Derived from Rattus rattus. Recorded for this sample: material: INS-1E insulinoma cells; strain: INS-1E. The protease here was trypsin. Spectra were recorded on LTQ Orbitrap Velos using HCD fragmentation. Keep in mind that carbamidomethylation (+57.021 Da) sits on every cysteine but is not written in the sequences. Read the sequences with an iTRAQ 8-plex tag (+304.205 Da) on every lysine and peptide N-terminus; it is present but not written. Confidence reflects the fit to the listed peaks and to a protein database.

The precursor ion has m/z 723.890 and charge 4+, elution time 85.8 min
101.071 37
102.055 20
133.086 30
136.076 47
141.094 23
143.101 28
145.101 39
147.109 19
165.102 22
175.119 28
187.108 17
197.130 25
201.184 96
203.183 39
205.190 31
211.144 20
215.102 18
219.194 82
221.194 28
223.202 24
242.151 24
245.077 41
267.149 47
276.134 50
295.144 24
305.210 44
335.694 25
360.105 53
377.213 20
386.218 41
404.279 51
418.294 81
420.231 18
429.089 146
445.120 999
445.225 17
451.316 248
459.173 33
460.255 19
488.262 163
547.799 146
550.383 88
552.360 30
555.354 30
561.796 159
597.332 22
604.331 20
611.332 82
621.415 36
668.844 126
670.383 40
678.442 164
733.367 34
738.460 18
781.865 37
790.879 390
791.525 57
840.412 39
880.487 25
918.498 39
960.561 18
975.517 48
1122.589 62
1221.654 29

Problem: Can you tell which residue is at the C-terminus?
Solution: Lysine, i.e. K.

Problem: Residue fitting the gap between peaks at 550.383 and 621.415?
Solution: The residue mass of alanine (A) is 71.037, which matches the gap of 71.032.

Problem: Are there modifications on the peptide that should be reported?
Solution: No, nothing to report.

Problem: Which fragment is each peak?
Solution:
mz,ion
451.316,y1
550.383,y2
621.415,y3
678.442,y4
791.525,y5
418.294,b1
555.354,b2
670.383,b3
335.694,b3++
386.218,b4++
918.498,b5
975.517,b6
488.262,b6++
1122.589,b7
561.796,b7++
1221.654,b8
611.332,b8++
668.844,b9++
733.367,b10++
790.879,b11++
840.412,b12++
377.213,b4-H2O++
781.865,b11-H2O++
187.108,internal VD-CO
215.102,internal VD
242.151,internal QL
245.077,internal DE
267.149,internal FF-CO
276.134,internal FQ
295.144,internal FF
360.105,internal DED
459.173,internal VDED
101.071,imm(Q)
102.055,imm(E)
305.210,tag ion

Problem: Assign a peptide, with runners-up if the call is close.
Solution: LHDTFGFVDEDVFFQLGAVK
Certainty: 99%
Lower-ranked matches: nothing close

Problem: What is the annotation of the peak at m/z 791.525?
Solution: m/z 791.525 is labelled y5, which refers to the last 5 residues (LGAVK), charge 1+.

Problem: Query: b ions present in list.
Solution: b1, b2, b3, b4, b5, b6, b7, b8, b9, b10, b11 and b12.